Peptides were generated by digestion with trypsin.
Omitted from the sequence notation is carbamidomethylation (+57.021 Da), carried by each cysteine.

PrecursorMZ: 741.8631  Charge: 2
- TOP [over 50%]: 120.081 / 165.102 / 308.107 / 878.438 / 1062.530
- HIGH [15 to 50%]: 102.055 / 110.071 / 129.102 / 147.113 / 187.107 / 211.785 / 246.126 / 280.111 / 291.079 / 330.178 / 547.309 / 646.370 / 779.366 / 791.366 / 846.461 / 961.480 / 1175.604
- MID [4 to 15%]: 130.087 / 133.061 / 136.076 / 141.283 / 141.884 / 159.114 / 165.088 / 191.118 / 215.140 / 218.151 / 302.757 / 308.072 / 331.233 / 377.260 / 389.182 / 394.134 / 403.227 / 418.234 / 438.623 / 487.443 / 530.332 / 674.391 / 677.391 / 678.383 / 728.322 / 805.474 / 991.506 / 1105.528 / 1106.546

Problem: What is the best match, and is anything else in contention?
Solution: FCLTDAEVSELAK, almost certain

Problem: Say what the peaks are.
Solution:
102.055	immonium E
120.081	immonium F
129.102	y1-18
130.087	y1-17
147.113	y1
159.114	int(VS-28)
187.107	int(VS)
215.140	int(LT)
218.151	y2
280.111	a2
308.107	b2
331.233	y3
547.309	y5
646.370	y6
846.461	y8
961.480	y9
1062.530	y10
1175.604	y11